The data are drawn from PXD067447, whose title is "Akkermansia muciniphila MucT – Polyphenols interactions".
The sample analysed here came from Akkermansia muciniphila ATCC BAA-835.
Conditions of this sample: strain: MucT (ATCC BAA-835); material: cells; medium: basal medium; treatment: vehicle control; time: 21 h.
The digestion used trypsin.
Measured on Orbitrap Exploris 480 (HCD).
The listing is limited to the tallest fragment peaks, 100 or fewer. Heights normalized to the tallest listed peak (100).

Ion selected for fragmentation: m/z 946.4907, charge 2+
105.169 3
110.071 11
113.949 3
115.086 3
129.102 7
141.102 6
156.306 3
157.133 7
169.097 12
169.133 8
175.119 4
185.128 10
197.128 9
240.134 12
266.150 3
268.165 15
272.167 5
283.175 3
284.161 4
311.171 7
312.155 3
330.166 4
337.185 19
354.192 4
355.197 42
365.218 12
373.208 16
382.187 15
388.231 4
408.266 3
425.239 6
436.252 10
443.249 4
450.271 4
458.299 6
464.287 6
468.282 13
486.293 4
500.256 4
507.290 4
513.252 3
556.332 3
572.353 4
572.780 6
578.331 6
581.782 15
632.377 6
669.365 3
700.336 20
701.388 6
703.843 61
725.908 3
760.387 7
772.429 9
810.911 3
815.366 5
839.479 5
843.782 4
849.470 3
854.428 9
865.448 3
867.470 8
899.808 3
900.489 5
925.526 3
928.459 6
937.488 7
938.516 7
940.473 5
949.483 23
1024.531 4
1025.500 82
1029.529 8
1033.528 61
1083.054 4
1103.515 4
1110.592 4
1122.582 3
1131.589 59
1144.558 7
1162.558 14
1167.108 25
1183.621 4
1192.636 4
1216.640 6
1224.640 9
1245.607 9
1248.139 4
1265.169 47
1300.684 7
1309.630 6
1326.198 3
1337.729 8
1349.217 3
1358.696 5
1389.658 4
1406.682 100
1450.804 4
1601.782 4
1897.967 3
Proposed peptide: AISTIPFHPLDAENNPR [almost certain]
Modifications: none
Chemical formula: C84H130N24O26
Calculated mass: 1890.9588 Da
Precursor error: +4.2 ppm
Explained intensity: 47%
Bonds covered: 11 of 16
Protein: PA14 domain-containing protein (Amuc_1342, B2UKP3)
Neutral mass: 1890.967 Da
Fragment matches: {"y12": 1406.68, "y9": 1025.50, "y12++": 703.84, "b4-H2O": 355.20, "y6": 700.34, "b4": 373.21, "internal PFH": 382.19, "y10++": 581.78, "y10": 1162.56, "b5-H2O": 468.28, "Imm-H": 110.07, "b2": 185.13, "y15++": 854.43, "b8": 867.47, "p-H2O++": 937.49, "y13++": 760.39, "y10-H2O": 1144.56, "a2": 157.13, "a5": 458.30, "b8-H2O++": 425.24, "y11": 1309.63, "y10-H2O++": 572.78, "a8": 839.48, "y7": 815.37, "y4": 500.26, "b5": 486.29, "y1": 175.12, "b11": 1192.64, "y12-NH3": 1389.66, "b8-H2O": 849.47, "b15++": 810.91, "y9++": 513.25}
Probable second peptide in the scan: AAPAPVAPVPAPAKNELTDEQAEAIAAAR/3 at m/z 947.17, with b3 240.13, b4 311.17, y4 388.23, b6 507.29, y6 572.35, b7 578.33, y8 772.43, y9 900.49, y10 1029.53, y12 1245.61, y13 1358.70, y15 1601.78, y18 1897.97